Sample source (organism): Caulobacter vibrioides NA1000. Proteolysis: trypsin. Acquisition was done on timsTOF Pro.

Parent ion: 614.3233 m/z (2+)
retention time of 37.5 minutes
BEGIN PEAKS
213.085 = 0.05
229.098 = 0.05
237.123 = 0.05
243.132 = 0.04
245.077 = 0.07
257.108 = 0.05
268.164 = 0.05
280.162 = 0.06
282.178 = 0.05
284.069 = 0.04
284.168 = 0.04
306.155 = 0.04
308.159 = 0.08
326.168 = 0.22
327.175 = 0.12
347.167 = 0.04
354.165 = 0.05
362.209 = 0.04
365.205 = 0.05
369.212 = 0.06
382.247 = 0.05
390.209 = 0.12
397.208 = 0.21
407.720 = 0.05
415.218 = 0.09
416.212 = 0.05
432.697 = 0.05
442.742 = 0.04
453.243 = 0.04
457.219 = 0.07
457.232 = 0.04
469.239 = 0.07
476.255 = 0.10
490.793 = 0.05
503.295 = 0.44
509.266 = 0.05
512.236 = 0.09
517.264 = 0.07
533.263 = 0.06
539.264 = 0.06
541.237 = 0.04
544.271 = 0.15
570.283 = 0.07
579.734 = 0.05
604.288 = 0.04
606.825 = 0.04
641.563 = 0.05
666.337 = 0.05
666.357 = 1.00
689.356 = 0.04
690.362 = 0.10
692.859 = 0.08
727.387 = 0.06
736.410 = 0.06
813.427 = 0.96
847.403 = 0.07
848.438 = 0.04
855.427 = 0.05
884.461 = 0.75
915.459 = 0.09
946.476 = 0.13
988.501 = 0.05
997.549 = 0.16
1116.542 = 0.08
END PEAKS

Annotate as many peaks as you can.
y3: 390.209
y4: 503.295
y5: 666.357
y6: 813.427
y7: 884.461
y8: 997.549
b4: 415.218
b2-H2O: 213.085
b3-H2O: 326.168
b4-H2O: 397.208

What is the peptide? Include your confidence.
ETLAFYLQSR
Confidence in the match: near certain
Alternative assignments: none found

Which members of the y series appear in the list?
y3, y4, y5, y6, y7 and y8.